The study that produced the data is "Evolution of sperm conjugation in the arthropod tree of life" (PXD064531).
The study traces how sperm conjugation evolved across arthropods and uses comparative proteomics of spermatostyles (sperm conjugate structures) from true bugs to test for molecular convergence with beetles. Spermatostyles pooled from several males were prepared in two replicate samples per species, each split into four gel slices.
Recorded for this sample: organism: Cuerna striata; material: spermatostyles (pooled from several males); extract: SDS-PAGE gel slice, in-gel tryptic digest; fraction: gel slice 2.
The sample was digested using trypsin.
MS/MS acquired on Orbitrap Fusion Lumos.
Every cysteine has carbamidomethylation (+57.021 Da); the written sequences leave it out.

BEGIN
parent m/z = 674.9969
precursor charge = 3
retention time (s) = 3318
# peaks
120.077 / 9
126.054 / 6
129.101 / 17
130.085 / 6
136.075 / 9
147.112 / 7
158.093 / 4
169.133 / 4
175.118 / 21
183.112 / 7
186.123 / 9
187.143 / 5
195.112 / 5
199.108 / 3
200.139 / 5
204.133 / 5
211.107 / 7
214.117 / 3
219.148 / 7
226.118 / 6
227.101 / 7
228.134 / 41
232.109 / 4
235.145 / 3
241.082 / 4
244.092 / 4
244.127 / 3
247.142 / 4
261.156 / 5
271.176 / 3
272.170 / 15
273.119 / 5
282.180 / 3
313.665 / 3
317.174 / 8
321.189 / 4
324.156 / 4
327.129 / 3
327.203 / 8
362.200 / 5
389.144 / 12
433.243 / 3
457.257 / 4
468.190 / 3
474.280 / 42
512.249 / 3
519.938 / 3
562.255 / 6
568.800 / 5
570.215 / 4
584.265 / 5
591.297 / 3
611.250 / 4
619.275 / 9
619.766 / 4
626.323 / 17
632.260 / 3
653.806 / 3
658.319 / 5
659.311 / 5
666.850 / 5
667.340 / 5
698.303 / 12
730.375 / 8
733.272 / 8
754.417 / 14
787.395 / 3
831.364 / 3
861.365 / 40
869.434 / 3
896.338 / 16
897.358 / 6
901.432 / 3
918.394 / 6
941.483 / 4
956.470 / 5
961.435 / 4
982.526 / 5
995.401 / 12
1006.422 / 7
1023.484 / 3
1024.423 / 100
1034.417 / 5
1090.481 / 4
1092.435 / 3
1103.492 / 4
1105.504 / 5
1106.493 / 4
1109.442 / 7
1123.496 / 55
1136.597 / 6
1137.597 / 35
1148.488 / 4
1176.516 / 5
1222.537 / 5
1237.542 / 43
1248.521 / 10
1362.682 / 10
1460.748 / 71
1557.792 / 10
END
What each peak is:
175.118 → y1 +R
272.170 → y2 +P
626.323 → y5 +PQE
313.665 → y5^2
754.417 → y6 +K
869.434 → y7 +D
1136.597 → y10 +PVA
568.800 → y10^2
1362.682 → y12 +PE
730.375 → y13^2 +P
956.470 → y17^2
241.082 → b2 +[Gln->pyro-Glu]-QE
158.093 → y1-17
512.249 → y4-17
Candidates, best first:
1. [Gln->pyro-Glu]-QEEPPPPEPVADKPQEPR (90%)
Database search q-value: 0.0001
Precursor neutral mass: 2021.969 Da
Residues the ladder does not order: E3-P5, P7-E8, P9-A11, P14-E16